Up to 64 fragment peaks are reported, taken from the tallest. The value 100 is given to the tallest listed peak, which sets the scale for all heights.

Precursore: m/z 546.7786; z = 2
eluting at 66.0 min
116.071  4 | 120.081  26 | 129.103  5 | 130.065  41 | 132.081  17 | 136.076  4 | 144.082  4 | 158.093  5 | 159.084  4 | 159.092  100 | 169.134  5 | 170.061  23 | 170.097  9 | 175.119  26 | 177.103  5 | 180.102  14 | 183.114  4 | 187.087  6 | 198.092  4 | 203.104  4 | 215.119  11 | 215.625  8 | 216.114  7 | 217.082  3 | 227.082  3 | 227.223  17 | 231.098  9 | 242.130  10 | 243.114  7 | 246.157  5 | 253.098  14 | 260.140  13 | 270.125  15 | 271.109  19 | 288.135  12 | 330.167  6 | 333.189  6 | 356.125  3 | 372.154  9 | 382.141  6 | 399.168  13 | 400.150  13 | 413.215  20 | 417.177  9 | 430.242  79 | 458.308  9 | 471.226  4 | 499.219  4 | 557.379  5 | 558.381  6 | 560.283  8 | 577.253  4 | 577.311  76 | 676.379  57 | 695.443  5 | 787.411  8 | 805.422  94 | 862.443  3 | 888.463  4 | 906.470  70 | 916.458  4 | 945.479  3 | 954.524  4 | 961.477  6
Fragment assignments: immonium F = 120.081 | y1-NH3+ = 158.093 | immonium W = 159.092 | y1+ = 175.119 | TE-CO internal = 203.104 | y4++ = 215.625 | TE internal = 231.098 | y2+ = 246.157 | a2+ = 260.140 | b2-H2O+ = 270.125 | b2+ = 288.135 | TEV internal = 330.167 | y3+ = 333.189 | b3-H2O+ = 399.168 | y4-NH3+ = 413.215 | b3+ = 417.177 | y4+ = 430.242 | y5-NH3+ = 560.283 | y5+ = 577.311 | y6+ = 676.379 | y7-H2O+ = 787.411 | y7+ = 805.422 | y8-H2O+ = 888.463 | y8+ = 906.470
Putative peptide: WTEVFPSAR (prob. 0.99)
Precursor mass error: +2.4 ppm
Explained intensity: 67%
Cleavages seen: 8 of 8
Source protein: Folate receptor precursor (folr, A5PLB2)
Residues: 170-178
Species: Danio rerio
Neutral mass: 1091.543 Da
Residues whose order the peaks leave open: none

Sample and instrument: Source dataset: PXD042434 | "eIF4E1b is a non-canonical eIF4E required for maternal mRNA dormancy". Sample from Danio rerio. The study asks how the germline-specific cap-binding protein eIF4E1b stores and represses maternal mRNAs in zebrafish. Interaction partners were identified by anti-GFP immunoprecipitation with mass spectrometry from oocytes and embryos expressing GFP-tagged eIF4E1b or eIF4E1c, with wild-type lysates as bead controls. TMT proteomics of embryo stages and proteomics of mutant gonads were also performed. The protein sample was treated with trypsin for digestion. Note that fragmentation was by HCD.